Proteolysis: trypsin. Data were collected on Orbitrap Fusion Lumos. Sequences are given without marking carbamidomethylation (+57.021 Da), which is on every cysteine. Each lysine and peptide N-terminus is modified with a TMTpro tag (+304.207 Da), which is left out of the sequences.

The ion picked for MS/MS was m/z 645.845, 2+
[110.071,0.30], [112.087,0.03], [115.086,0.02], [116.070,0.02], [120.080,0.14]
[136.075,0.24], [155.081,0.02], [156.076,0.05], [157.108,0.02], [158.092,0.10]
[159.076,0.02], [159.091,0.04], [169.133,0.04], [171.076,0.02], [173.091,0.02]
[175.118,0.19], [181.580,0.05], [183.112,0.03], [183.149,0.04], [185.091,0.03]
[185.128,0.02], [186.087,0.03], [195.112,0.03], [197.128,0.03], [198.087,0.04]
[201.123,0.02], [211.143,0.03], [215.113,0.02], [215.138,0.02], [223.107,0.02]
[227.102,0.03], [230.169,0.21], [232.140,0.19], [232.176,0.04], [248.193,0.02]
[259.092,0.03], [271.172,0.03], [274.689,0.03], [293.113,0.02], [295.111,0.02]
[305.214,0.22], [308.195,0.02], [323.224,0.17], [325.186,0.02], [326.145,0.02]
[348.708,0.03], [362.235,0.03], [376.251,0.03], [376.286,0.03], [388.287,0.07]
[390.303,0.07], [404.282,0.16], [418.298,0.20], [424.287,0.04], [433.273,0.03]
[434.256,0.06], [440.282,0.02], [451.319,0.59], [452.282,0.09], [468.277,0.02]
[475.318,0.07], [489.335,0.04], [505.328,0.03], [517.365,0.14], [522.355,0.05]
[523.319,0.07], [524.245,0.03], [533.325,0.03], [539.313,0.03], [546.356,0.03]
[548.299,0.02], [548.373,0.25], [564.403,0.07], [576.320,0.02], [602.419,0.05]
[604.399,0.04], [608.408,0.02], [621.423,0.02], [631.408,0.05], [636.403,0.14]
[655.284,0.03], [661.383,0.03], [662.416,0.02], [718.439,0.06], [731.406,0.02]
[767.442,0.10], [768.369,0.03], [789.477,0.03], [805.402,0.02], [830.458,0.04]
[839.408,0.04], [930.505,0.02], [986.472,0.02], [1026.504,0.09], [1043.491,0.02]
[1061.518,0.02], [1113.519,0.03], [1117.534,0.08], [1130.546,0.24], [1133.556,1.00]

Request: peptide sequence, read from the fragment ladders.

Since the precursor at m/z 645.845 has charge 2+, its neutral mass is 1289.675 Da.

The y ladder begins at 19.018 (water plus a proton) and is read from the C-terminus:
y1 175.118: +156.100 = R
y2 232.140: +57.022 = G
y4 524.245: +292.105 = possibly E + Y
y5 655.284: +131.039 = M
y6 768.369: +113.085 = L/I
y7 839.408: +71.039 = A
Subtracting the last y ion from MH+: 451.27 = F with the terminal +304.21

From a start of one proton (1.007), the b ions read from the N-terminal end:
b1 452.282: +451.275 = F with the terminal +304.21
b2 523.319: +71.037 = A
b3 636.403: +113.084 = L/I
b4 767.442: +131.039 = M
b5 930.505: +163.063 = Y
The gap from the last b ion to the whole peptide (MH+, less water) is 342.17, which corresponds to possibly R + W

Between the cleavages of b 930.505 and y 232.140, by the precursor mass: 129.05 = E

The matching sequence is FALMYEGR, which has a calculated mass of 1289.676 Da. The mass differences alone cannot distinguish L from I.

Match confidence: 99%
Ion assignments:
* 136.075 = imm Y
* 305.214 = whole tag
* 232.140 = y(2)
* 175.118 = y(1)
* 636.403 = b(3)
* 120.080 = imm F
* 767.442 = b(4)
* 158.092 = y(1)-NH3
* 452.282 = b(1)
* 523.319 = b(2)
* 839.408 = y(7)
* 424.287 = a(1)
* 524.245 = y(4)
* 768.369 = y(6)
* 655.284 = y(5)
* 112.087 = imm R-NH3
* 215.113 = y(2)-NH3
* 608.408 = a(3)
* 930.505 = b(5)
* 157.108 = y(1)-H2O